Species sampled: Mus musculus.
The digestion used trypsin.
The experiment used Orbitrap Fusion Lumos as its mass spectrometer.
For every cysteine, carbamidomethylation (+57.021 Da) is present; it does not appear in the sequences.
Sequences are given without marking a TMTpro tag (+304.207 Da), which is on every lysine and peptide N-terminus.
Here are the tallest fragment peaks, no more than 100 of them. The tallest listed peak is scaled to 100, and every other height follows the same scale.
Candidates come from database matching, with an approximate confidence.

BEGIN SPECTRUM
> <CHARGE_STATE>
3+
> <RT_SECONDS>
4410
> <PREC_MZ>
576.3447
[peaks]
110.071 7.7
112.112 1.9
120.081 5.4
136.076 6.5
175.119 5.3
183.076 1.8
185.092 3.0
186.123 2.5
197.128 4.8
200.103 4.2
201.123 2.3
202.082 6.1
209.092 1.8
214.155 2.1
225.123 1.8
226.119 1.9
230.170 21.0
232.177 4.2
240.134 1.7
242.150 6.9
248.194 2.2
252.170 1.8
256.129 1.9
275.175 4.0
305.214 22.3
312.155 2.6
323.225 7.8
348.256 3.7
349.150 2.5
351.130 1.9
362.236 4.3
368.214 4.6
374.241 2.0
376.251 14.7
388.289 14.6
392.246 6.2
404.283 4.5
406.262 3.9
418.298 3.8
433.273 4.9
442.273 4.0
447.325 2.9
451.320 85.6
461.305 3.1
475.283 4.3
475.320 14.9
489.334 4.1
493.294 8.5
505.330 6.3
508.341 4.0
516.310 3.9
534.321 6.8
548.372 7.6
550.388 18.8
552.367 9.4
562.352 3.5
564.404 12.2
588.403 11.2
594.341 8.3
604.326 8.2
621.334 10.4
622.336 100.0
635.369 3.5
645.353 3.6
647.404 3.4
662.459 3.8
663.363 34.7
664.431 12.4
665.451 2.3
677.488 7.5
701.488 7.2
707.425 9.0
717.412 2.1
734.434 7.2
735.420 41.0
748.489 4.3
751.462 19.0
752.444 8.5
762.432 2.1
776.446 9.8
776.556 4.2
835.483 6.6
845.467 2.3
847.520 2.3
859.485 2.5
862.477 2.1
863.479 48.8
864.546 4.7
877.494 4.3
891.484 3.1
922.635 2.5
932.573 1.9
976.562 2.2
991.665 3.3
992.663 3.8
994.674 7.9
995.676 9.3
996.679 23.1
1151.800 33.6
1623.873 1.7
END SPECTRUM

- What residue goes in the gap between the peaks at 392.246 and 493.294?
  The interval measures 101.048 and matches threonine (T), residue mass 101.048.

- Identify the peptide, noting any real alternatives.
  STELQISNVK, near certain, 99%

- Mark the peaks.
  622.336,b3
451.320,y1
863.479,b5
735.420,b4
305.214,intact tag
751.462,y4
550.388,y2
664.431,y3
707.425,a4
493.294,b2
594.341,a3
604.326,b3-H2O
734.434,y4-NH3
242.150,int LQ
835.483,a5
392.246,b1
202.082,int SN
864.546,y5
475.283,b2-H2O
647.404,y3-NH3
847.520,y5-NH3
201.123,int IS
845.467,b5-H2O
976.562,b6
214.155,int LQ-CO
717.412,b4-H2O